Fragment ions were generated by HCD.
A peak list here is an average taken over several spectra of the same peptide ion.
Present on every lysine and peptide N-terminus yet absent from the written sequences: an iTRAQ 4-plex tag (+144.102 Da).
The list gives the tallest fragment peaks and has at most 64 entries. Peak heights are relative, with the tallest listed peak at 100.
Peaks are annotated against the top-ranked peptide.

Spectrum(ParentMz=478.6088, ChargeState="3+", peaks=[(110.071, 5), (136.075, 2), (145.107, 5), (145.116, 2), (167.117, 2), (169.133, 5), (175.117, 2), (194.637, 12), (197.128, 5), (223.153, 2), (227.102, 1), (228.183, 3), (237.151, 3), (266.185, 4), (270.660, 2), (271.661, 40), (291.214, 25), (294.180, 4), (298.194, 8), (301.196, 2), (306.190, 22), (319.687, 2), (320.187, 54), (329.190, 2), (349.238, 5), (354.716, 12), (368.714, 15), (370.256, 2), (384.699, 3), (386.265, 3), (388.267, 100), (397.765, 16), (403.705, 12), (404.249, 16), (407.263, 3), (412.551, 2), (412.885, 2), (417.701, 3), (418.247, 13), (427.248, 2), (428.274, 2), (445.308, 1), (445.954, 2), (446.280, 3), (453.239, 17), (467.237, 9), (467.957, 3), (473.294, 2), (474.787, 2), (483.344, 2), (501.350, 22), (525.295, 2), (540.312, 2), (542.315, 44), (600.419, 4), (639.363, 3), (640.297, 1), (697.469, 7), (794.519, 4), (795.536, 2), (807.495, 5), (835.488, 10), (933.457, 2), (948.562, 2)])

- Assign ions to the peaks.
  m/z 388.267: y2
m/z 320.187: b5-98^2+
m/z 542.315: b4-98
m/z 271.661: b4-98^2+
m/z 291.214: y1
m/z 501.350: y3
m/z 397.765: y6^2+
m/z 368.714: b6-98^2+
m/z 418.247: b7-98^2+
m/z 194.637: y2^2+
m/z 835.488: b7-98
m/z 467.237: b7^2+
m/z 697.469: y5
m/z 145.107: intact tag
m/z 349.238: y5^2+
m/z 197.128: int PV
m/z 169.133: int PV-28
m/z 600.419: y4
m/z 794.519: y6
m/z 294.180: int PPV
m/z 639.363: b5-98
m/z 417.701: b6^2+
m/z 237.151: b3^2+
m/z 407.263: int PPVL
m/z 473.294: b3
m/z 933.457: b7
m/z 483.344: y3-18
m/z 370.256: y2-18
m/z 948.562: b8-98
m/z 474.787: b8-98^2+
m/z 640.297: b4

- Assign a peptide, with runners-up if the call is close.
  RTAS(ph)PPVLPK
Estimated confidence: 99%
Close rivals: none

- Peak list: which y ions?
  y1, y2, y3, y4, y5 and y6.